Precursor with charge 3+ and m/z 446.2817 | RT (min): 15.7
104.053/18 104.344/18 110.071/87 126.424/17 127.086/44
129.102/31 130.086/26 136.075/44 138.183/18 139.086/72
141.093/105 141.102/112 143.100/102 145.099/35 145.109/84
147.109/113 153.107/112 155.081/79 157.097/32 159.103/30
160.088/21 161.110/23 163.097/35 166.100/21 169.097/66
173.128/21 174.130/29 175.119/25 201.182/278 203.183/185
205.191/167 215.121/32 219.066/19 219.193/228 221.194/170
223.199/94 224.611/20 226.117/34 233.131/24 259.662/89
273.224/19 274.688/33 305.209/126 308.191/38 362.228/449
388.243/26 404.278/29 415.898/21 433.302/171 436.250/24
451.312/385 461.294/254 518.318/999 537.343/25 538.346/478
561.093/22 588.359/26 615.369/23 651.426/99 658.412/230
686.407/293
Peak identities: 451.31 y1, 538.35 y2, 651.43 y3, 362.23 b1, 461.29 b2, 518.32 b3, 615.37 b4, 686.41 b5, 433.30 a2, 658.41 a5, 127.09 int(GP-CO), 141.10 int(PA-CO), 155.08 int(GP), 169.10 int(PA), 226.12 int(GPA), 305.21 tag ion
Peptide call: [iTRAQ8plex]-GVGPALSK[iTRAQ8plex], probability 0.90
Modifications: an iTRAQ 8-plex tag on the N-terminus and an iTRAQ 8-plex tag on K8
Elemental formula: C46[13C]14H105N15[15N]2O16
Matched intensity: 59%
Bond coverage: 7 of 7
Source protein: Competence protein ComEA (PCOR1329_LOCUS9354, A0ABN9Q6V5)
Protein positions: 64-71
Precursor neutral mass: 1335.823 Da
Stretches of unproven order: none

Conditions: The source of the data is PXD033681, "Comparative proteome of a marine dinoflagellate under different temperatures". The sample originates from Prorocentrum donghaiense. The proteins underwent trypsin digestion. MS instrument: Q Exactive | fragmentation: HCD.